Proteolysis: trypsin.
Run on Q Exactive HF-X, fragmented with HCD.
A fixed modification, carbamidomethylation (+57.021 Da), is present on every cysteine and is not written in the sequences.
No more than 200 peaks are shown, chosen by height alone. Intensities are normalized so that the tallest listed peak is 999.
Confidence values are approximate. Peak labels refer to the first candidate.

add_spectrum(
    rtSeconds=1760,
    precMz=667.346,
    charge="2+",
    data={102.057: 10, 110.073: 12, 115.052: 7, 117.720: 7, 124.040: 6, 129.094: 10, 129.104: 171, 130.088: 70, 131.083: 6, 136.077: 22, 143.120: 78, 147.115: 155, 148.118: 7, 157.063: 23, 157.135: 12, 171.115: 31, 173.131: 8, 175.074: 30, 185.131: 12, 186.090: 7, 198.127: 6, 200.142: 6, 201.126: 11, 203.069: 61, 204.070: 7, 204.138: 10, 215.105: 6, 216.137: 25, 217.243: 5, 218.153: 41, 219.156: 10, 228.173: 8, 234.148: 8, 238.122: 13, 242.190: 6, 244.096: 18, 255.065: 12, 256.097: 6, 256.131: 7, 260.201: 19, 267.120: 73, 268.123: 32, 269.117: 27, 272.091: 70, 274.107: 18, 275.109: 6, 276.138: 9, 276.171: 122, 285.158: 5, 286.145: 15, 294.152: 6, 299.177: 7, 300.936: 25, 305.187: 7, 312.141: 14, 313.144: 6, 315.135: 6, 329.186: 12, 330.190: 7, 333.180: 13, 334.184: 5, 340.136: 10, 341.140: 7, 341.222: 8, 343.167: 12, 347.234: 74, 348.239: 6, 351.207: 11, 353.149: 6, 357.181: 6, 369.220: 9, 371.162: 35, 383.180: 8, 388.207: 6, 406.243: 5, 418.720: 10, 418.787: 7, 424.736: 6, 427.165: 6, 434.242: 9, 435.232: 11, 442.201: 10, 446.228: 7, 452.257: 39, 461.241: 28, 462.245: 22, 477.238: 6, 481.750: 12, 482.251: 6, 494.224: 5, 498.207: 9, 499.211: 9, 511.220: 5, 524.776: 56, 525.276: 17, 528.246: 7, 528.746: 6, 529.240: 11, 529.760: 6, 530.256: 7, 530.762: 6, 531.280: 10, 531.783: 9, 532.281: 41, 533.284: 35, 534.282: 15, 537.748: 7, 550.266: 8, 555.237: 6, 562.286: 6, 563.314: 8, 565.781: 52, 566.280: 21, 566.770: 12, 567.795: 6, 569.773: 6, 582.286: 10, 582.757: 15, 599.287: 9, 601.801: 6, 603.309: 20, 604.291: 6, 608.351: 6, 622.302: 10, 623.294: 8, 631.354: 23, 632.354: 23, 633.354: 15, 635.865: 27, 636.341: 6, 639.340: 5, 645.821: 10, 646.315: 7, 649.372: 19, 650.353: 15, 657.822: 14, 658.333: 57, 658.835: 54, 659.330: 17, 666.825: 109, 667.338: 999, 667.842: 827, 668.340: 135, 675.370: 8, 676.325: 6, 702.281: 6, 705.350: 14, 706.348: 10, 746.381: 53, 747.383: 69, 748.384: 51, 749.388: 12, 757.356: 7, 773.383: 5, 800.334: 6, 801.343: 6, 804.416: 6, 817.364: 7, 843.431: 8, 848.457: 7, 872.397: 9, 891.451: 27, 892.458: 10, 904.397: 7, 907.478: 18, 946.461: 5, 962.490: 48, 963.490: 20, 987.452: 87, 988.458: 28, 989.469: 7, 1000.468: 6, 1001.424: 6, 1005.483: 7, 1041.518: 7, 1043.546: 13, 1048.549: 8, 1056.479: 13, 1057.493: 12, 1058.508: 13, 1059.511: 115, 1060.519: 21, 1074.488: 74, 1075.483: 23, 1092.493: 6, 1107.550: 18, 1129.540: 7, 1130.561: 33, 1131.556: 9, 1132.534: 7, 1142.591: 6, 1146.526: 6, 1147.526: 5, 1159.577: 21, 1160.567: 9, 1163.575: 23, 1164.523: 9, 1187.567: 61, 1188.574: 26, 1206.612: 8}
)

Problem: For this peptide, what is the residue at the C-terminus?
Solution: K, lysine.

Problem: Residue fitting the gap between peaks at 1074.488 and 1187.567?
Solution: For a gap of 113.079, the match is leucine or isoleucine (L/I), with residue mass 113.084.

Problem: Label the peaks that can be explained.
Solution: 147.115 y1 | 260.201 y2 | 347.234 y3 | 563.314 y5 | 848.457 y7 | 424.736 y7(2+) | 1048.549 y9 | 524.776 y9(2+) | 1163.575 y10 | 582.286 y10(2+) | 171.115 b2 | 286.145 b3 | 357.181 b4 | 987.452 b9 | 494.224 b9(2+) | 1074.488 b10 | 537.748 b10(2+) | 1187.567 b11 | 129.104 y1-H2O | 130.088 y1-NH3 | 242.190 y2-H2O | 1056.479 b10-H2O | 529.240 b10-NH3(2+) | 143.120 a2 | 329.186 a4 | 1159.577 a11 | 658.333 precursor-H2O(2+) | 102.057 imm. E | 148.118 y1 13C | 348.239 y3 13C | 525.276 y9(2+) 13C | 658.835 precursor-H2O(2+) 13C | 659.330 precursor-H2O(2+) 13C2 | 988.458 b9 13C | 989.469 b9 13C2 | 1075.483 b10 13C | 1188.574 b11 13C

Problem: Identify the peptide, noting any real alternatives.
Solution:
#1 AVDAERETDSLK (0.99)